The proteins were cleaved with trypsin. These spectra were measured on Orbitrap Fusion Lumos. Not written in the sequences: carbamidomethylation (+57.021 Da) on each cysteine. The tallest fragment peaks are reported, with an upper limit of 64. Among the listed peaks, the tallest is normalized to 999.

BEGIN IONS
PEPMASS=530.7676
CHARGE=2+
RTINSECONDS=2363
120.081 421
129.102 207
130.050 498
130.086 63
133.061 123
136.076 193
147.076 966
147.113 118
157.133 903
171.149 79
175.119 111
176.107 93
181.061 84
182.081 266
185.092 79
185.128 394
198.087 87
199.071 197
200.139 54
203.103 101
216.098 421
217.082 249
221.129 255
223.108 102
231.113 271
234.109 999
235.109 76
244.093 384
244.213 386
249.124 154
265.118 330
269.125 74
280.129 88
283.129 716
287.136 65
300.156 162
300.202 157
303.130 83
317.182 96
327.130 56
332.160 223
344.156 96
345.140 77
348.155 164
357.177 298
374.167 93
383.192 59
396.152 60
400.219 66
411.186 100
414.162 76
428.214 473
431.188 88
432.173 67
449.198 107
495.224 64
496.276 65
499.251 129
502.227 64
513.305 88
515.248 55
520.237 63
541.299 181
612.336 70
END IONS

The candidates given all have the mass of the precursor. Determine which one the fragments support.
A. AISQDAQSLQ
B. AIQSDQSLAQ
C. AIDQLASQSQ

C
Per candidate, the matched b and y ions number 4 for A, 4 for B and 9 for C.

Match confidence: 99%
Peaks accounted for: 147.08 (y1+), 234.11 (y2+), 449.20 (y4+), 520.24 (y5+), 185.13 (b2+), 300.16 (b3+), 428.21 (b4+), 541.30 (b5+), 612.34 (b6+), 130.05 (y1-NH3+), 216.10 (y2-H2O+), 217.08 (y2-NH3+), 344.16 (y3-H2O+), 345.14 (y3-NH3+), 431.19 (y4-H2O+), 432.17 (y4-NH3+), 502.23 (y5-H2O+), 411.19 (b4-NH3+), 157.13 (a2+), 400.22 (a4+), 513.31 (a5+), 244.09 (DQ internal), 269.13 (ASQ-H2O internal), 287.14 (ASQ internal), 303.13 (SQS internal), 357.18 (IDQ internal), 374.17 (ASQS internal)